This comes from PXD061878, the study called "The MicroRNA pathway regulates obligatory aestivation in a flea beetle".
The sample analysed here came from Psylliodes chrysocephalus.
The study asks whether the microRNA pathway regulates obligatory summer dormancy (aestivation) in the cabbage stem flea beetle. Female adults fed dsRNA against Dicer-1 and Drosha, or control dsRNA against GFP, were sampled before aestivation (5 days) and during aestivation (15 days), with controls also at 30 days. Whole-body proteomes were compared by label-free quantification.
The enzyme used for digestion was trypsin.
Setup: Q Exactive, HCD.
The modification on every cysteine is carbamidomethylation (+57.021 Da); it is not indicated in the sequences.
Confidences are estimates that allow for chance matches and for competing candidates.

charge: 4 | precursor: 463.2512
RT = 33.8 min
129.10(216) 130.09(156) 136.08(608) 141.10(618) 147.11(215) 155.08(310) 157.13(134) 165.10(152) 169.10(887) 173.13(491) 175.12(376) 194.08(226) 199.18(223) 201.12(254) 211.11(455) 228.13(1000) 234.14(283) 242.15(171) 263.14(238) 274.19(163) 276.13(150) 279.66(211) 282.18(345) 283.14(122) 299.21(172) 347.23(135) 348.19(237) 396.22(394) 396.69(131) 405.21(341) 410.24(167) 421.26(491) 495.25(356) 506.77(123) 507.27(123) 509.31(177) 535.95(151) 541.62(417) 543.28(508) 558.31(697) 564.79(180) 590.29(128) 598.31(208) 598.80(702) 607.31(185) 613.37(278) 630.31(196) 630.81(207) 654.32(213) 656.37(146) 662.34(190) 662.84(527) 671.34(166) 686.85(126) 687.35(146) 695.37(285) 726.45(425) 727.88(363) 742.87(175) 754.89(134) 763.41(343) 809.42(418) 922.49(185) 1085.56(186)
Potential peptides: {"VQPALQQYINHHFVR": "99%"}
Modified residues: none | Calculated mass: 1848.9747 Da | Share of listed intensity explained: 63% | Bond coverage: 13 of 14 | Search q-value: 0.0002 | Protein match: Ferritin (PSYICH_LOCUS2826, A0A9P0CJ53) | Position in protein: 52-66 | Taxon: Psylliodes chrysocephalus | Measured neutral mass: 1848.976 Da
Peak labels: [(136.08, "Y immonium"), (141.10, "internal PA-CO"), (169.10, "internal PA"), (175.12, "y1"), (211.11, "b2-NH3"), (228.13, "b2"), (242.15, "internal LQ"), (274.19, "y2"), (279.66, "y4 2+"), (282.18, "internal PAL"), (348.19, "y5 2+"), (396.22, "b4"), (396.69, "y6-NH3 2+"), (405.21, "y6 2+"), (410.24, "internal QPAL"), (421.26, "y3"), (509.31, "b5"), (541.62, "y13 3+"), (543.28, "y8 2+"), (558.31, "y4"), (598.80, "y9-NH3 2+"), (607.31, "y9 2+"), (662.84, "y10-NH3 2+"), (671.34, "y10 2+"), (695.37, "y5"), (727.88, "y11 2+"), (754.89, "y12-NH3 2+"), (763.41, "y12 2+"), (809.42, "y6"), (922.49, "y7"), (1085.56, "y8")]